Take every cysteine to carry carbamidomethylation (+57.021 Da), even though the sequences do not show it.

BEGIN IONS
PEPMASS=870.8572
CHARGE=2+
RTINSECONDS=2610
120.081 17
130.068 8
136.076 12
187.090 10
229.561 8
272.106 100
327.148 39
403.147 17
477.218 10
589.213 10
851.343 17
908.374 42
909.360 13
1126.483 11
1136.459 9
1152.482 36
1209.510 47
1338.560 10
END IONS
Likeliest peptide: [Delta:H(2)C(2)]-MGGMEGPFGGGMENMGR [tentative, 40%]
Peak labels:
120.081 Imm-F
130.068 a1
187.090 a2
272.106 b3
403.147 b4
477.218 y4
589.213 b6
851.343 y8
908.374 y9
1152.482 y11
1209.510 y12
1338.560 y13

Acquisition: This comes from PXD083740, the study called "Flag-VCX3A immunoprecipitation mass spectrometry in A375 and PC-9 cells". The sample material stems from Homo sapiens. Conditions of this sample: material: nuclear extract; genotype: doxycycline-inducible 3xFlag-VCX3A; extract: anti-Flag immunoprecipitate. Protein digestion was performed with trypsin. Tandem mass spectra were obtained on Q Exactive HF by means of HCD fragmentation.